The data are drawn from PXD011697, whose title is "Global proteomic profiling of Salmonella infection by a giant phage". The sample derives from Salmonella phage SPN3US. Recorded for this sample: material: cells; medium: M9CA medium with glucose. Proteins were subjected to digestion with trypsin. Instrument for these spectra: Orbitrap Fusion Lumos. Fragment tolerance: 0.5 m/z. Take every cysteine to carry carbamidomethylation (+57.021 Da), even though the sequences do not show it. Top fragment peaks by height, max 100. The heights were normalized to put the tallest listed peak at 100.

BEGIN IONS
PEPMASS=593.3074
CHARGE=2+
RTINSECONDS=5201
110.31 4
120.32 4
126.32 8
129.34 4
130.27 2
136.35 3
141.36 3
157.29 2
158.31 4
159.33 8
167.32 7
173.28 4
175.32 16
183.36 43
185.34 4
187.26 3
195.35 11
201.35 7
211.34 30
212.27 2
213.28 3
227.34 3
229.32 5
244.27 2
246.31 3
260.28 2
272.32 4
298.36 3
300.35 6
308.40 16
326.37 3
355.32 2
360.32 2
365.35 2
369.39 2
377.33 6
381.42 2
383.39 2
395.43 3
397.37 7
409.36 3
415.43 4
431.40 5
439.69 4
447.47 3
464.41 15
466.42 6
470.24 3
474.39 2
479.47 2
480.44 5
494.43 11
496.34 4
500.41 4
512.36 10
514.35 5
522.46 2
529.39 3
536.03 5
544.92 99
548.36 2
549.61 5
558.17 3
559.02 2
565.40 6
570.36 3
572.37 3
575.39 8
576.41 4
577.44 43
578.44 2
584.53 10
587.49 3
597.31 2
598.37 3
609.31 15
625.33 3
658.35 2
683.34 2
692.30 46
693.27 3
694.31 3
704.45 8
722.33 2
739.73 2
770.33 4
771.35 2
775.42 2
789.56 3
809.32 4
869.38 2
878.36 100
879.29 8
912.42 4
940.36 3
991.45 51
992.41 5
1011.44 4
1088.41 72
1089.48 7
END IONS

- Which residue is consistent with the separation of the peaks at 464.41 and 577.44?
  A residue mass of 113.08, that of leucine or isoleucine (L/I), matches the observed gap of 113.03.

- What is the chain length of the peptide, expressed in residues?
  A total of 10 residues.

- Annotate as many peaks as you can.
  175.32 (y1), 246.31 (y2), 377.33 (y3), 464.41 (y4), 577.44 (y5), 692.30 (y6), 878.36 (y7), 991.45 (y8), 1088.41 (y9), 544.92 (y9^2), 195.35 (b2), 308.40 (b3), 494.43 (b4), 609.31 (b5), 360.32 (y3-NH3), 704.45 (b6-H2O), 167.32 (a2), 466.42 (a4), 584.53 (precursor-H2O^2), 159.33 (imm W), 578.44 (y5 isotope), 693.27 (y6 isotope), 879.29 (y7 isotope), 992.41 (y8 isotope), 1089.48 (y9 isotope)

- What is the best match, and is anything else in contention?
  PPLWDLSMAR
Match probability: 99%
Close rivals: none close